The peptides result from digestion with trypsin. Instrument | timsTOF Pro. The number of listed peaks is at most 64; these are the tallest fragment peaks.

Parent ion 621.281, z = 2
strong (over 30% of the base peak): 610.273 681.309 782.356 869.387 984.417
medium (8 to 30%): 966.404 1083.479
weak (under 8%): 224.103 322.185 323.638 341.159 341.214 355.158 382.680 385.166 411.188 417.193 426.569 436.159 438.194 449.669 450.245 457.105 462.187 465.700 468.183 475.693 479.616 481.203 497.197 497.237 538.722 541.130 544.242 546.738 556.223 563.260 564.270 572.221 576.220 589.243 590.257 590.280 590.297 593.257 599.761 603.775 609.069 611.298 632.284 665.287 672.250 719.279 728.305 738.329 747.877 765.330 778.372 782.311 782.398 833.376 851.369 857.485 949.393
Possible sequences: {"GTVDSTAC[Carbamidomethyl]QFR": "99%"}
Share of listed intensity explained: 74% | Backbone bonds with an ion: 8 of 10 | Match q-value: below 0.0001 | Source protein: Retinoic acid receptor responder protein 2 (A0A8C9Y5H2) | Position in protein: 117-127 | Neutral mass: 1240.547 Da
Annotated peaks: 322.185 (y2); 450.245 (y3); 610.273 (y4); 681.309 (y5); 341.159 (y5++); 782.356 (y6); 869.387 (y7); 984.417 (y8); 1083.479 (y9); 632.284 (b7); 765.330 (y6-NH3); 382.680 (y6-H2O++); 851.369 (y7-H2O); 966.404 (y8-H2O); 355.158 (b4-H2O); 436.159 (internal-C[Carbamidomethyl]QF)